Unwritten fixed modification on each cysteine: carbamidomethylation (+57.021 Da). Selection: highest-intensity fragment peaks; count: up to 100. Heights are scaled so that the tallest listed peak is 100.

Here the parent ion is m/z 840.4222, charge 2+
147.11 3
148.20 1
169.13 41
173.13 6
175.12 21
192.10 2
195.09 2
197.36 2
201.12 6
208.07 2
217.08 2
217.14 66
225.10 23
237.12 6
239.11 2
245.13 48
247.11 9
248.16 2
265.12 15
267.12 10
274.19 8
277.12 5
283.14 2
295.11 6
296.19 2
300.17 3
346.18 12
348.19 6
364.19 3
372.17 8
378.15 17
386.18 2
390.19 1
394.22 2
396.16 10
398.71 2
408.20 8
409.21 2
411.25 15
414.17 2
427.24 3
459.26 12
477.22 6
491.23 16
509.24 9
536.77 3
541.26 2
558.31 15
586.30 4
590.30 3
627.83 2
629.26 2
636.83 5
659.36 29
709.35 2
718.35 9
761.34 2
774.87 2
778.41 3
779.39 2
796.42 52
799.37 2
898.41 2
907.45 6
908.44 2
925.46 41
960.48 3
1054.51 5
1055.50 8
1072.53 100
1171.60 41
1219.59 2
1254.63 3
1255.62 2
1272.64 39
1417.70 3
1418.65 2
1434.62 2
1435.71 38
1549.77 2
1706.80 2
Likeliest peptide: IMYTVFEHTFHVR (prob. 99%)
Chemical formula: C79H114N20O19S
Precursor error: +0.5 ppm
Share of listed intensity explained: 83%
Backbone bonds with an ion: 11 of 12
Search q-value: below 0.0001
Protein: Glycine--tRNA ligase (GARS1, P41250)
Assigned peaks: 173.13 [internal TV-CO] | 175.12 [y1] | 201.12 [internal TV] | 217.14 [a2] | 237.12 [internal YT-CO] | 239.11 [internal HT] | 245.13 [b2] | 247.11 [internal YT-H2O] | 265.12 [internal YT] | 267.12 [internal MY-CO] | 274.19 [y2] | 277.12 [internal FE] | 295.11 [internal MY] | 346.18 [internal YTV-H2O] | 348.19 [internal TVF] | 364.19 [internal YTV] | 378.15 [internal MYT-H2O] | 386.18 [internal HTF] | 394.22 [y3-NH3] | 396.16 [internal MYT] | 398.71 [y6^2] | 408.20 [b3] | 411.25 [y3] | 491.23 [b4-H2O] | 509.24 [b4] | 536.77 [y8^2] | 558.31 [y4] | 586.30 [y9^2] | 590.30 [b5-H2O] | 627.83 [y10-H2O^2] | 636.83 [y10^2] | 659.36 [y5] | 709.35 [y11-H2O^2] | 718.35 [y11^2] | 774.87 [y12-H2O^2] | 778.41 [y6-H2O] | 779.39 [y6-NH3] | 796.42 [y6] | 907.45 [y7-H2O] | 908.44 [y7-NH3] | 925.46 [y7] | 1055.50 [y8-NH3] | 1072.53 [y8] | 1171.60 [y9] | 1254.63 [y10-H2O] | 1255.62 [y10-NH3] | 1272.64 [y10] | 1417.70 [y11-H2O] | 1435.71 [y11]

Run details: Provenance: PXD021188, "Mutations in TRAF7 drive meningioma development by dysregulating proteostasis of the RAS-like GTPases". Material from Homo sapiens was analysed. Conditions of this sample: material: primary meningeal cells; extract: tryptic digest, total proteome. The digest was prepared with trypsin. These spectra were measured on Q Exactive HF.